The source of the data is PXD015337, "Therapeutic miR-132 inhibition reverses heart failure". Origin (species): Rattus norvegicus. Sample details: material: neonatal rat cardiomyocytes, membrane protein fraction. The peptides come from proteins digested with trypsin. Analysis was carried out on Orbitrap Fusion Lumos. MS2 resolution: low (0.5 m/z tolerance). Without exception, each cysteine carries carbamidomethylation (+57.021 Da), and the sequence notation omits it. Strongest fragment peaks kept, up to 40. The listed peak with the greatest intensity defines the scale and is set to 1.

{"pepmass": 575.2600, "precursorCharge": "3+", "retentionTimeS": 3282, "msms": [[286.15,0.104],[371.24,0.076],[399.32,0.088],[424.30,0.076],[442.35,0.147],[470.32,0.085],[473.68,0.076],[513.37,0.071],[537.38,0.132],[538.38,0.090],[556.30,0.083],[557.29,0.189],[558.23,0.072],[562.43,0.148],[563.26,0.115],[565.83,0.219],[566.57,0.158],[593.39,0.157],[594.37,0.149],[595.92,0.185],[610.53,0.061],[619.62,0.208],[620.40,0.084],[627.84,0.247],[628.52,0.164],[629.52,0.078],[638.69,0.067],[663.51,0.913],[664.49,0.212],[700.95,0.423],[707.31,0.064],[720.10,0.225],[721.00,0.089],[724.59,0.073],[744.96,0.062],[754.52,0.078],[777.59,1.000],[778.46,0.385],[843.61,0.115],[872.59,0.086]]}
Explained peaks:
* 562.43 = y_9++
* 627.84 = y_10++ +M
* 663.51 = y_11++ +A
* 720.10 = y_12++ +I
* 777.59 = y_13++ +D
* 286.15 = b_3 +GLD
* 399.32 = b_4 +I
* 470.32 = b_5 +A
* 424.30 = b_8++ +MMD
* 371.24 = a_4
Best match: GLDIAMMDMCPGEKR (90%)
Chemical formula: C69H118N20O23S4
Calculated mass: 1722.7562 Da
Matched intensity: 42%
Bond coverage: 6 of 14
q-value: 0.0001
Observed mass: 1722.758 Da